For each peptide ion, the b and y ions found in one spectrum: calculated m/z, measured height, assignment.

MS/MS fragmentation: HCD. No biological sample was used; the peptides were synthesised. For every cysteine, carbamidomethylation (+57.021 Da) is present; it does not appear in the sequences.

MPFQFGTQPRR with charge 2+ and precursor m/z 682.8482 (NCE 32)
175.1190 82 y1
229.1005 18 b2
331.2201 2 y2
376.1689 37 b3
428.2728 15 y3
431.2381 4 y7++
495.2674 11 y8++
504.2275 18 b4
556.3314 4 y4
568.8016 36 y9++
595.7924 2 b10++
617.3280 100 y10++
651.2960 10 b5
708.3174 3 b6
714.4006 21 y6
809.3651 2 b7
861.4689 22 y7
937.4236 3 b8
989.5275 13 y8
1034.4764 1 b9
1136.5959 11 y9
1190.5775 21 b10
1233.6487 2 y10

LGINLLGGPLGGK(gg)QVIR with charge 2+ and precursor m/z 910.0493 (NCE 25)
175.1190 11 y1
284.1969 2 b3
288.2030 3 y2
387.2714 2 y3
398.2398 15 b4
511.3239 28 b5
515.3300 5 y4
624.4079 18 b6
654.8909 4 y12++
681.4294 4 b7
711.4330 4 y13++
738.4509 5 b8
768.4545 14 y14++
814.4894 6 y6
824.9965 7 y15++
853.5072 5 y16++
871.5108 19 y7
1081.6477 30 y9
1138.6691 26 y10
1195.6906 100 y11
1308.7747 33 y12
1421.8588 5 y13
1644.9795 6 b16

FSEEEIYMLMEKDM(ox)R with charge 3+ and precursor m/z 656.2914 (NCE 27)
175.1190 5 y1
235.1077 30 b2
322.1544 20 y2
364.1503 5 b3
493.1929 4 b4
535.2456 6 y8++
616.7772 28 y9++
673.3193 23 y10++
694.3188 12 y5
737.8406 29 y11++
802.3619 48 y12++
825.3593 15 y6
866.8832 91 y13++
910.3992 100 y14++
938.4434 7 y7
1069.4839 5 y8
1232.5472 5 y9

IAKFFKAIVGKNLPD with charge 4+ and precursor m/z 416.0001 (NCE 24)
134.0448 36 y1
185.1284 23 b2
231.0975 98 y2
313.2234 6 b3
322.1741 2 y6++
340.2198 2 b9+++
344.1816 4 y3
368.2312 9 b6++
401.9253 2 b11+++
403.7498 16 b7++
439.9396 18 b12+++
460.2918 37 b4
477.6342 100 b13+++
492.9573 2 y13+++
509.8260 15 b9++
509.9852 12 b14+++
516.6364 14 y14+++
527.8164 1 y10++
538.3368 2 b10++
586.3195 5 y5
602.3843 28 b11++
607.3602 11 b5
643.3409 26 y6
659.4057 38 b12++
674.8848 4 y12++
715.9478 3 b13++
735.4552 11 b6
742.4094 3 y7
806.4923 11 b7
919.5764 2 b8
1018.6448 2 b9

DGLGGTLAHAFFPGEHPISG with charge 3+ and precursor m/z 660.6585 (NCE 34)
163.0713 9 y2
173.0557 37 b2
276.1554 6 y3
286.1397 39 b3
343.1612 9 b4
373.2082 96 y4
397.1956 13 y8++
470.7298 2 y9++
510.2671 21 y5
639.3097 9 y6
648.3120 30 y12++
683.8306 11 y13++
685.3515 3 b8
696.3311 11 y7
740.3726 7 y14++
790.8964 4 y15++
793.3839 100 y8
819.4072 14 y16++
822.4105 3 b9
847.9179 73 y17++
893.4476 8 b10
904.4600 7 y18++
940.4523 26 y9
1040.5160 10 b11
1087.5208 24 y10
1158.5579 27 y11
1187.5844 3 b12
1295.6167 15 y12
1366.6538 4 y13

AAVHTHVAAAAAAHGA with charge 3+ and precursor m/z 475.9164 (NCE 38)
143.0815 47 b2
242.1499 7 b3
284.1353 3 y3
309.1613 56 b6++
320.1641 7 y8++
355.1725 96 y4
358.6956 40 b7++
379.2088 26 b4
394.2141 74 b8++
426.2096 19 y5
429.7327 58 b9++
465.2512 72 b10++
473.7463 4 y11++
480.2565 47 b5
497.2467 23 y6
500.7698 22 b11++
568.2838 26 y7
592.7996 4 y13++
617.3154 100 b6
639.3209 38 y8
710.3580 35 y9
716.3839 15 b7
787.4210 12 b8
809.4265 11 y10
858.4581 16 b9
929.4952 15 b10
946.4854 8 y11
1000.5323 8 b11

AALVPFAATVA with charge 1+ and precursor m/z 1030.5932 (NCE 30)
143.0815 6 b2
189.1234 2 y2
256.1656 100 b3
355.2340 32 b4
452.2867 5 b5
599.3552 12 b6
670.3923 14 b7
676.3665 68 y7
741.4294 9 b8
775.4349 4 y8
842.4771 8 b9

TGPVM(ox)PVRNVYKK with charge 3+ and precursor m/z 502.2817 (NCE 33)
147.1128 54 y1
159.0764 63 b2
256.1292 6 b3
275.2078 23 y2
355.1976 2 b4
404.2454 4 y6++
438.2711 12 y3
484.7527 2 b9++
502.3060 81 y8++
575.8237 100 y9++
625.3579 81 y10++
651.3824 2 y5
673.8843 96 y11++
702.3950 54 y12++
1003.6047 21 y8
1150.6401 4 y9

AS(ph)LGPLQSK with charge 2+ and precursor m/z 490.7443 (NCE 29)
147.1128 6 y1
234.1448 13 y2
239.0428 4 b2
286.6738 17 y5++
315.1845 16 y6++
362.2034 9 y3
475.2875 5 y4
572.3402 34 y5
629.3617 100 y6
742.4457 9 y7

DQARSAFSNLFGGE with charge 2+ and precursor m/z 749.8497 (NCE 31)
148.0604 40 y1
205.0819 39 y2
244.0928 15 b2
262.1034 31 y3
409.1718 41 y4
471.2310 13 b4
489.2254 18 b9++
522.2559 4 y5
545.7675 34 b10++
558.2631 4 b5
629.3002 15 b6
776.3686 31 b7
863.4006 20 b8
977.4435 100 b9
1090.5276 91 b10
1237.5961 36 b11
1294.6174 11 b12